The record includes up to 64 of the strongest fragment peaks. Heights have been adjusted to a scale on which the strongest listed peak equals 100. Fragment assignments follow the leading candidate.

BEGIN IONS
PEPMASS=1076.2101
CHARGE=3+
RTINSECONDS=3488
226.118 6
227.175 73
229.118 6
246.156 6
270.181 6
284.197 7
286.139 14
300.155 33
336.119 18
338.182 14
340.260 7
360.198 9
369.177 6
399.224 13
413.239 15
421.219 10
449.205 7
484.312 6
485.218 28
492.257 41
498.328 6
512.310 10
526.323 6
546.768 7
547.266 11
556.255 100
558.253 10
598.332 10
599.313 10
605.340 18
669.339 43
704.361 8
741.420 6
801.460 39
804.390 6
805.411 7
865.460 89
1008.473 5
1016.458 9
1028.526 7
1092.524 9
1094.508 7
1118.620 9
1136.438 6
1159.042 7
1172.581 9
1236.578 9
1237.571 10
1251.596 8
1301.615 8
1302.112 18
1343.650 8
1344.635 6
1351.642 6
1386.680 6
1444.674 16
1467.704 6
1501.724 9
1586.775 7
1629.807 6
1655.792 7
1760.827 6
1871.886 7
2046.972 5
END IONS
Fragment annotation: {"338.182": "y2 +YR", "485.218": "y3 +M[Oxidation]", "556.255": "y4 +A", "669.339": "y5 +L", "865.460": "y7 +PV", "1016.458": "y8 +C[Trioxidation]", "1386.680": "y11 +EKL", "1301.615": "y22^2+", "227.175": "b2 +IL", "340.260": "b3 +I", "526.323": "b5 +GE", "421.219": "y3-CH4SO", "492.257": "y4-CH4SO", "605.340": "y5-CH4SO", "801.460": "y7-CH4SO", "1172.581": "b21-H2O^2+", "498.328": "a5", "229.118": "int(EV)", "284.197": "int(LIG)", "286.139": "int(GEV)", "300.155": "int(IGE)", "399.224": "int(IGEV)", "413.239": "int(LIGE)", "1302.112": "y22^2+ M+1"}
Peptide: ILIGEVTSVDISEEFAHEKLC[Trioxidation]PVLAM[Oxidation]YR [40%]
Neutral mass: 3225.608 Da

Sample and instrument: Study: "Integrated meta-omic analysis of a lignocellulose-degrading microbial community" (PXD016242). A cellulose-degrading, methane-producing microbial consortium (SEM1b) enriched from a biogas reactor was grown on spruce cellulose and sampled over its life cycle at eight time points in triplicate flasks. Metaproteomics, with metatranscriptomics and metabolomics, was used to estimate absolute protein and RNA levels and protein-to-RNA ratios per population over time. Conditions of this sample: organism: SEM1b microbial consortium (Ruminiclostridium thermocellum, Coprothermobacter proteolyticus, Methanothermobacter thermautotrophicus and others); material: cells from culture; medium: spruce cellulose medium; time: 23 h. Digestion was done with trypsin. The instrument in this experiment was Q Exactive; ions were fragmented by HCD.